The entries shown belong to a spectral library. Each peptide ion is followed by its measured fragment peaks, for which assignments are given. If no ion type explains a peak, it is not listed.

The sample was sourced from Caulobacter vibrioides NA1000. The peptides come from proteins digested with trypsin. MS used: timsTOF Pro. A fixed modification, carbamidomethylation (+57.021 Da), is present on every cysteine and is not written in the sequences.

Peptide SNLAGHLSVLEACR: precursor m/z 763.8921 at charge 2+
315.1646[22] b3
386.2042[29] b4
517.2122[17] y4-H2O
535.2244[33] y4
552.2864[100] b11-H2O(2+)
563.2551[15] b6-NH3
580.2819[45] b6
648.3119[42] y5
663.3611[15] y12(2+)
747.3940[25] y6
834.4135[74] y7
947.4921[43] y8
1084.5499[56] y9
Match probability: 0.99